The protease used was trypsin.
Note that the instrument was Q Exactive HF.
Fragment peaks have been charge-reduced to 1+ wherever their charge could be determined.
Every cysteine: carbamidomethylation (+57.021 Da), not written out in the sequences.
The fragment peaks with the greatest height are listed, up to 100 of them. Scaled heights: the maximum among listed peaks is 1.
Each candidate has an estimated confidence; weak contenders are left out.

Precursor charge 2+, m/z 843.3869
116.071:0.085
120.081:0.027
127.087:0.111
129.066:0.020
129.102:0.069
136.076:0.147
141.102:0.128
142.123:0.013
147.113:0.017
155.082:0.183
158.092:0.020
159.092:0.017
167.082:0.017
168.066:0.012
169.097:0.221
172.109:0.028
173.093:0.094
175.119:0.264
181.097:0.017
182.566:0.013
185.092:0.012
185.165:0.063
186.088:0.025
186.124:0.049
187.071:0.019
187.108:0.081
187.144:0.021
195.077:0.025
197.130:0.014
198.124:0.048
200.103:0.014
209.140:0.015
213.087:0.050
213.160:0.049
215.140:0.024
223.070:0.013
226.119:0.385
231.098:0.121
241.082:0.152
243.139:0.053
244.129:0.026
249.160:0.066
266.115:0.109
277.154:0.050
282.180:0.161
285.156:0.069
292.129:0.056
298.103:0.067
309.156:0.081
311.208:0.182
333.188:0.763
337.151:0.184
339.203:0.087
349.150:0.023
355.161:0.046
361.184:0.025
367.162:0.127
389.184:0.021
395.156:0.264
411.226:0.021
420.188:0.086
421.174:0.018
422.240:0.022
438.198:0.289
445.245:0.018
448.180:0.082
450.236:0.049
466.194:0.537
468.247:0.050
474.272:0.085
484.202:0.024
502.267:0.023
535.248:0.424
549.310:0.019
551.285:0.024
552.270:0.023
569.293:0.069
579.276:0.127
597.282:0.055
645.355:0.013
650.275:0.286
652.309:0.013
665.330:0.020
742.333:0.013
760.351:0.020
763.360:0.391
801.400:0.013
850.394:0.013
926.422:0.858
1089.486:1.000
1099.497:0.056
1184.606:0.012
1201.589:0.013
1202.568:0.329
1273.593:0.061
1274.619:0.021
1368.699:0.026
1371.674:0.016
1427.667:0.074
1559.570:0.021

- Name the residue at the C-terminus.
  Arginine (R).

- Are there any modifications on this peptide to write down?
  No modification to report.

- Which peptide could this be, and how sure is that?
    EEGPALYYIDSDGTR (secure, 99%)

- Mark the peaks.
  127.087,int(GP-28)
136.076,imm(Y)
141.102,int(PA-28)
155.082,int(GP)
158.092,y1-17
169.097,int(PA)
175.119,y1
187.071,int(EG)
226.119,int(GPA)
231.098,a2
241.082,b2-18
249.160,int(LY-28)
277.154,int(LY)
282.180,int(PAL)
298.103,b3-18
333.188,y3
339.203,int(GPAL)
355.161,int(EGPA)
395.156,b4-18
445.245,int(PALY)
466.194,b5-18
484.202,b5
535.248,y5
569.293,a6
579.276,b6-18
597.282,b6
650.275,y6
760.351,b7
763.360,y7
926.422,y8
1089.486,y9
1202.568,y10

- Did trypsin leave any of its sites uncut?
  None present.

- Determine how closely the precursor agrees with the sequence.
  Theoretical m/z 843.3863; mass error +0.7 ppm.